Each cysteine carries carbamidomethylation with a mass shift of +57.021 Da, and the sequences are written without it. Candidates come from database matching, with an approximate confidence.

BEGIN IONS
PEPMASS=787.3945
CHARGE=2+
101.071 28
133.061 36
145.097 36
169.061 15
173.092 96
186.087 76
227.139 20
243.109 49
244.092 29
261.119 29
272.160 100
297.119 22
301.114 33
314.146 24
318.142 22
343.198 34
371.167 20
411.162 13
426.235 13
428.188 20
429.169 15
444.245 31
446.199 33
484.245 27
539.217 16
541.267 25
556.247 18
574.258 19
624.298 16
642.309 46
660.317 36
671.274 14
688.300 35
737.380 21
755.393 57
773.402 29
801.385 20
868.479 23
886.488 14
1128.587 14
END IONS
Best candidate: TAVATDTILNQQGQN
Estimated probability: 0.99
Runners-up: nothing close
Chemical formula: C64H108N20O26; Calculated monoisotopic mass: 1572.7744 Da; Precursor error: +0.1 ppm; Intensity explained: 84%; Cleavages seen: 12 of 14; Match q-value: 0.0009; Precursor neutral mass: 1572.774 Da; Cleavage: one end was not made by the enzyme
Peaks accounted for:
y1: 133.061
y2: 261.119
y3: 318.142
y4: 446.199
y5: 574.258
y6: 688.300
y7: 801.385
b2: 173.092
b3: 272.160
b4: 343.198
b5: 444.245
b7: 660.317
b8: 773.402
b9: 886.488
b11: 1128.587
y2-H2O: 243.109
y2-NH3: 244.092
y3-NH3: 301.114
y4-H2O: 428.188
y4-NH3: 429.169
y6-NH3: 671.274
b5-H2O: 426.235
b7-H2O: 642.309
b8-H2O: 755.393
b9-H2O: 868.479
a2: 145.097
int(QG): 186.087
int(QQG): 314.146
int(NQQ): 371.167
imm Q: 101.071

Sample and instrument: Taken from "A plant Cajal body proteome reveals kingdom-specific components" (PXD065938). Material from Nicotiana benthamiana was analysed. Sample details: material: leaf nuclear fractions and isolated Cajal bodies; extract: fluorescence-activated sorted nuclei and particles, crosslink reversed; method: label-free, Orbitrap Exploris 480, top20 HCD; pooled peak list. Digest: trypsin. Multiply charged fragments may be listed at their singly charged m/z, since the data were charge-deconvoluted.